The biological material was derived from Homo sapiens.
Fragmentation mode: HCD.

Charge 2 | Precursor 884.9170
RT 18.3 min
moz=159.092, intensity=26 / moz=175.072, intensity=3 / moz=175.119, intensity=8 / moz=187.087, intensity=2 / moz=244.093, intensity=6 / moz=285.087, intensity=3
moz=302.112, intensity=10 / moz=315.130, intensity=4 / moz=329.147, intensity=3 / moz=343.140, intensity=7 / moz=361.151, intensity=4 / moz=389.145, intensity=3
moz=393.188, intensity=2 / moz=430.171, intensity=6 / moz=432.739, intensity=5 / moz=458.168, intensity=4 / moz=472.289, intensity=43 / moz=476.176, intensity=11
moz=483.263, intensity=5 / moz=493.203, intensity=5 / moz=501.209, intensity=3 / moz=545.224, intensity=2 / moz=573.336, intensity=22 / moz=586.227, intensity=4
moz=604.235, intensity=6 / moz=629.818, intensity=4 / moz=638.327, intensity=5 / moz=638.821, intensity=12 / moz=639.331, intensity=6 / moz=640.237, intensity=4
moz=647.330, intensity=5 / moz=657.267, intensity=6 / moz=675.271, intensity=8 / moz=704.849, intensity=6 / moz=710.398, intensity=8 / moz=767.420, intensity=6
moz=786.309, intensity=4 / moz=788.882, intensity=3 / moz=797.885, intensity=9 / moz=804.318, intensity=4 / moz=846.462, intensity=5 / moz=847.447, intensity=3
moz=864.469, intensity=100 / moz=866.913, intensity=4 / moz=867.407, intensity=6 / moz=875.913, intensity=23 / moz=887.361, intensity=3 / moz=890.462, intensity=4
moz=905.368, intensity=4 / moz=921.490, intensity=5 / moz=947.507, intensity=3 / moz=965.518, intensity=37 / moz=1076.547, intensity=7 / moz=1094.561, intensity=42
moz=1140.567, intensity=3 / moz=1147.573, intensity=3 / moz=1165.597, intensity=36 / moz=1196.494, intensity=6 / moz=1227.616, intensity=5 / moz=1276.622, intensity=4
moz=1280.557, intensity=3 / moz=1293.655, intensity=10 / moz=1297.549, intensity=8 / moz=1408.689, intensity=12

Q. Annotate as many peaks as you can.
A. y8 864.469; y4 472.289; y10 1094.561; y9 965.518; y11 1165.597; imm. W 159.092; precursor-H2O++ 875.913; y5 573.336; y13 1408.689; y12-NH3++ 638.821; b4 476.176; y12 1293.655; internal WD 302.112; y14++ 797.885; b12 1297.549; b6 675.271; y1 175.119; y6 710.398; y10-H2O 1076.547; b3-H2O 343.140; b11 1196.494; internal DQ 244.093; internal WDQ 430.171; b5 604.235; y7 767.420; b6-H2O 657.267; y13++ 704.849; y12++ 647.330; y8++ 432.739; y9++ 483.263; y12-H2O++ 638.327; y8-H2O 846.462; internal DQA 315.130; b8 905.368; y12-NH3 1276.622; b7 804.318; b7-H2O 786.309; b4-H2O 458.168; b3 361.151; b5-H2O 586.227; y14-H2O++ 788.882; b2 175.072; y8-NH3 847.447; internal WDQA 501.209; y9-H2O 947.507; b8-H2O 887.361; internal QAE 329.147; internal SWD 389.145; internal TPGH 393.188

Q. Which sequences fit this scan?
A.
1. SSWDQAETPGHTPSLR [confident]